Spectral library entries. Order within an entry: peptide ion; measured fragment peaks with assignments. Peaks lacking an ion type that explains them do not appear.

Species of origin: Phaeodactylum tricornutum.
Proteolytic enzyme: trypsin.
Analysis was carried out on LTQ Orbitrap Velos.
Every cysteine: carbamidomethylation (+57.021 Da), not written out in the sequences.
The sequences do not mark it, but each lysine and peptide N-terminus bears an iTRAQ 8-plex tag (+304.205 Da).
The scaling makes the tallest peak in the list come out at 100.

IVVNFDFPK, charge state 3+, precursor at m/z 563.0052
992.57|49 b6
975.54|8 b6-NH3
810.46|10 y4
730.47|34 b4
695.43|14 y3
616.43|36 b3
548.37|100 y2
517.36|64 b2
489.37|5 a2
451.32|50 y1
418.29|62 b1
390.30|5 a1
377.14|7 internal-NFD
305.21|19 cleaved tag
274.69|72 y2²⁺
263.10|8 internal-FD
262.12|7 internal-NF
214.12|9 internal-VN
Chance of being right: 99%

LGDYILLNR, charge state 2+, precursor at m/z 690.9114
963.53|65 y8
866.49|22 b5
791.48|95 y6
753.41|47 b4
628.41|17 y5
590.34|57 b3
515.33|26 y4
449.20|36 internal-GDYI
418.29|43 b1
402.24|19 y3
336.12|24 internal-GDY
289.16|17 y2
277.15|15 internal-YI
272.14|41 y2-NH3
227.18|18 internal-IL
175.12|100 y1
158.09|23 y1-NH3
136.08|58 imm(Y)
112.09|15 imm(R-NH3)
Chance of being right: 99%